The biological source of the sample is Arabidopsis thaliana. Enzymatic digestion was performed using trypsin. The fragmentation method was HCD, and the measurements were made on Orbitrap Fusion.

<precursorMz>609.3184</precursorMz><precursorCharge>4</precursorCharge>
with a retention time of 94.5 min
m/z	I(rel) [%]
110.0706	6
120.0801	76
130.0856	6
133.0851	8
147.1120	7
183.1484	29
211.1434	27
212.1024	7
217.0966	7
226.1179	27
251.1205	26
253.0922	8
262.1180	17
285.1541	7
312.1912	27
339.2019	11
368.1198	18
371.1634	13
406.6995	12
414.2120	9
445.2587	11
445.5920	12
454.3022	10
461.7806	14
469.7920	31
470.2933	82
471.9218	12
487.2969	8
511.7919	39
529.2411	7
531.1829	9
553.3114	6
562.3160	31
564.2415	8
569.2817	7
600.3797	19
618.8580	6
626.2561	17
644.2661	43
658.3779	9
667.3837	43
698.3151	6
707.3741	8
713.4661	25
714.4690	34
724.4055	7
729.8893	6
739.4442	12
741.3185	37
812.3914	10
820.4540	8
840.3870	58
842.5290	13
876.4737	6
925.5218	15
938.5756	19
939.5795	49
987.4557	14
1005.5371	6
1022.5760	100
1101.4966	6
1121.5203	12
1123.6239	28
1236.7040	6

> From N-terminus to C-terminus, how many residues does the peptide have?
Length: 20 residues.

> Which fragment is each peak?
- 147.11: y1+
- 454.30: y4+
- 739.44: y6+
- 925.52: y7+
- 1022.58: y8+
- 511.79: y8++
- 1123.62: y9+
- 562.32: y9++
- 1236.70: y10+
- 618.86: y10++
- 667.38: y11++
- 445.26: y11+++
- 724.41: y12++
- 414.21: b3+
- 529.24: b4+
- 644.27: b5+
- 741.32: b6+
- 371.16: b6++
- 840.39: b7+
- 987.46: b8+
- 1101.50: b9+
- 130.09: y1-NH3+
- 553.31: y9-H2O++
- 658.38: y11-H2O++
- 626.26: b5-H2O+
- 812.39: a7+
- 183.15: internal-PL-CO
- 211.14: internal-PL
- 212.10: internal-NP
- 253.09: internal-HD
- 262.12: internal-FN
- 312.19: internal-PLT
- 368.12: internal-HDD
- 531.18: internal-YHDD
- 569.28: internal-PWER
- 110.07: H immonium
- 120.08: F immonium
- 445.59: y11+++ 13C

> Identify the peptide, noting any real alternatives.
LYHDDPVFNPLTPWERPPIK - near certain

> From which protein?
Phospholipid--sterol O-acyltransferase (PSAT, Q4VCM1), residues 382 to 401; the same sequence is also encoded elsewhere (other genes: 2).

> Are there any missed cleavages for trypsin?
It has none.

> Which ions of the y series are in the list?
y1, y4, y6, y7, y8, y9, y10, y11 and y12.

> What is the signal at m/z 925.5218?
At m/z 925.5218: y7+, corresponding to the last 7 residues (WERPPIK), charge 1+.